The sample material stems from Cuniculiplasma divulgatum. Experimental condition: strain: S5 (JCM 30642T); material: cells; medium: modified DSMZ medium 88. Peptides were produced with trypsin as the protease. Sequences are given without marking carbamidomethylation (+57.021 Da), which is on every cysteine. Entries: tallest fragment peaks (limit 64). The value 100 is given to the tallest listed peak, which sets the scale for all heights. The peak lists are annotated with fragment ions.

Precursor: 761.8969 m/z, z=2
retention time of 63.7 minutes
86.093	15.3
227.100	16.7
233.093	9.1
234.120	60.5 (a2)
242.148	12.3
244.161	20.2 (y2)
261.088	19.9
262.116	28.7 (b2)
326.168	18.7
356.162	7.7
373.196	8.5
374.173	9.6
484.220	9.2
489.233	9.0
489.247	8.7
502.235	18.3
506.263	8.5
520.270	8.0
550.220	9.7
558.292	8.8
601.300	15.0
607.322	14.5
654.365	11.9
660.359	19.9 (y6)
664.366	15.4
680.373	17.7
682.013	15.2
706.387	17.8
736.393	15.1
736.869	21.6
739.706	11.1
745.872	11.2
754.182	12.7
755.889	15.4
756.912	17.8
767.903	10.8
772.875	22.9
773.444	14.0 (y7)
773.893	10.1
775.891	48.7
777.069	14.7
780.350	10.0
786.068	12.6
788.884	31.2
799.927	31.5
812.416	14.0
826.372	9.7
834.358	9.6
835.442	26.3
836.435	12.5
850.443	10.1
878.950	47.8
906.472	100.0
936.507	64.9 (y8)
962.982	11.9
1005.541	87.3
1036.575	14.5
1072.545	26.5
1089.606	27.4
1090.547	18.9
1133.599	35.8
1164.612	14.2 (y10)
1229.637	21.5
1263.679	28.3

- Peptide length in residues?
  Residues: 13.

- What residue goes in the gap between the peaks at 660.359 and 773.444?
  Difference 113.085, in line with leucine or isoleucine (L/I) (residue mass 113.084).

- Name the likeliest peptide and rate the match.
  * NFPEVYISSIEPK, almost certain, 99%

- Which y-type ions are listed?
  y2, y6, y7, y8 and y10.

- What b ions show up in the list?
  b2.